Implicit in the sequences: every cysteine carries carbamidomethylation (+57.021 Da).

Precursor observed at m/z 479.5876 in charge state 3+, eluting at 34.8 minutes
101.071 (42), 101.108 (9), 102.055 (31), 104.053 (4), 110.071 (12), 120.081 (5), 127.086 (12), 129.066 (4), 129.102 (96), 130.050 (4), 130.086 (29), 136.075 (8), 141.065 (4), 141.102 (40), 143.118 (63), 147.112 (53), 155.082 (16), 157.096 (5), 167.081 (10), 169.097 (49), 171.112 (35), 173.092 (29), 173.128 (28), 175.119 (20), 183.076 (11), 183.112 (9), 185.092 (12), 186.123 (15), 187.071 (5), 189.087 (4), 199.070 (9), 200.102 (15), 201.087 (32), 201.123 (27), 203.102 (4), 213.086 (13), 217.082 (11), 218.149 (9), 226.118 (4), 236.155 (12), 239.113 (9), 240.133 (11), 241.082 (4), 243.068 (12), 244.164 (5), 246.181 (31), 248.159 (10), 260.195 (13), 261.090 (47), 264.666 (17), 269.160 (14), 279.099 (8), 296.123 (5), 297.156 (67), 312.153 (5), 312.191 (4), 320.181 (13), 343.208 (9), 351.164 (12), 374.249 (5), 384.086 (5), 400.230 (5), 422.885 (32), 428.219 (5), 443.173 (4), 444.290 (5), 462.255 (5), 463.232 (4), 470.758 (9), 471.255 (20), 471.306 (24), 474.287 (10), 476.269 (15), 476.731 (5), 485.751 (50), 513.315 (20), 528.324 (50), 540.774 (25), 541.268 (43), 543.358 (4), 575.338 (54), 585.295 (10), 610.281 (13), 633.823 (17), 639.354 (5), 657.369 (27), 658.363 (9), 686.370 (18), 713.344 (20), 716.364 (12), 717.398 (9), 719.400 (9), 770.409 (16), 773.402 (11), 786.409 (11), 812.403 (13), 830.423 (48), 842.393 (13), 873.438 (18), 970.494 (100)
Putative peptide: VAPAQPSEEGPARK
Assignment confidence: 99%
Lower-ranked matches: none close
PTMs: none | Molecular formula: C61H101N19O21 | Mass error: -0.7 ppm | Explained intensity: 49% | Measured neutral mass: 1435.741 Da | Residues the ladder does not order: V1-A2, A4-Q5, A12-R13
Peak identities:
101.07 imm. Q
101.11 imm. K
102.06 imm. E
129.10 y1-H2O+
130.09 y1-NH3+
143.12 a2+
147.11 y1+
171.11 b2+
226.12 internal-GPA
236.16 y4++
240.13 internal-APA
264.67 y5++
297.16 internal-PAQ
320.18 y6-H2O++
374.25 y3+
422.89 y12+++
428.22 y8-H2O++
443.17 internal-PSEE
471.31 y4+
485.75 y9++
528.32 y5+
540.77 y10-H2O++
541.27 y10-NH3++
585.30 y11++
610.28 internal-PAQPSE
633.82 y12++
639.35 y6-H2O+
657.37 y6+
786.41 y7+
873.44 y8+
970.49 y9+

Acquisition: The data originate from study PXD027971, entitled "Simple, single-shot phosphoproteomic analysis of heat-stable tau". The study covers Macaca mulatta and Rattus norvegicus. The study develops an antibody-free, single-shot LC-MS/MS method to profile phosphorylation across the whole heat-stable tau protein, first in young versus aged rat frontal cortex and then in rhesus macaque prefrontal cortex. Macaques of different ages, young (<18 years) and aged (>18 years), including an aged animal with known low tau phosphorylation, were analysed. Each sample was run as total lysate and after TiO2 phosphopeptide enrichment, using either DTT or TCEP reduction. Sample details: material: dorsolateral prefrontal cortex; time: 19.5 years of age; age group: aged, low tau phosphorylation; extract: heat-stable fraction, total lysate (unenriched). The protein sample was treated with trypsin for digestion. Analysis was carried out on Q Exactive.